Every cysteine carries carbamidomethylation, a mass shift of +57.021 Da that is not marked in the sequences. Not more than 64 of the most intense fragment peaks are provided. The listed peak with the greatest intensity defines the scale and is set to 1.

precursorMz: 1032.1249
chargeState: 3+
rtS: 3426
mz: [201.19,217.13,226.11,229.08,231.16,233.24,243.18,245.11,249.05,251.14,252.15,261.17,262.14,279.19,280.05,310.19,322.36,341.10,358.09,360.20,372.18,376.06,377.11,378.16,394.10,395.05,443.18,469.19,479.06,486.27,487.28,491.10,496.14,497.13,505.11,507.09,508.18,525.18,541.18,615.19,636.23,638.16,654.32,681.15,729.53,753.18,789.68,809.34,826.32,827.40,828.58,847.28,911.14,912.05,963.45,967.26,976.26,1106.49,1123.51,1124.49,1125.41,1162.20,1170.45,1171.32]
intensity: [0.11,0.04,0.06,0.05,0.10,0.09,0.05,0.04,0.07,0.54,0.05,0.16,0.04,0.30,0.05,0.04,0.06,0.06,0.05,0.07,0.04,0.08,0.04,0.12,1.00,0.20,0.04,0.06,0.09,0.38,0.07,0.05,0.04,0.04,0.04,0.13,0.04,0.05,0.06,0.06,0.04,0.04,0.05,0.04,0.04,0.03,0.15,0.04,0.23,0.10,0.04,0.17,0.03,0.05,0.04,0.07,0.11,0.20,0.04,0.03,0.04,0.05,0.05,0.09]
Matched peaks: b3 at 394.10; a2 at 251.14; y4 at 486.27; b2 at 279.19; y7 at 826.32; b3 13C at 395.05; y9-NH3 or y18(2+) at 1106.49; y14(2+) or b14-H2O(2+) at 847.28; y2 at 261.17; y13(2+) or b19(3+) at 789.68; b4 at 507.09; b6(2+) at 378.16; y16(2+) at 976.26; y7 13C at 827.40; a4 at 479.06; b3-H2O at 376.06; y4 13C at 487.28; y5 at 615.19; y4-NH3 at 469.19; b5 at 654.32; y19(2+) at 1170.45; y8 at 963.45; y9 at 1123.51; b4 13C at 508.18; y7-NH3 at 809.34; y3-NH3 at 372.18; y9 13C at 1124.49
Assignment: DYDIFTEFIEEN[+0.9840]GHIFCHPNEPQNK [0.85]
PTMs: deamidation on N12
Formula: C138H192N34O46S
Precursor error: +2.5 ppm
Bond coverage: 12 of 24
Species: Bacillus subtilis
Precursor neutral mass: 3093.353 Da

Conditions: Sample from Bacillus subtilis subsp. subtilis NCIB 3610 = ATCC 6051 = DSM 10. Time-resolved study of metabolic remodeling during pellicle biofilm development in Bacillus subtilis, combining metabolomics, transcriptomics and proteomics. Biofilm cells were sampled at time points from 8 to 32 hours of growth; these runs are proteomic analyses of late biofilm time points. Sample details: strain: NCIB 3610; material: pellicle biofilm cells; time: 32 h. Protein digestion was performed with trypsin. The technique used to fragment the peptides was HCD. Fragment m/z values are accurate only to about 0.5.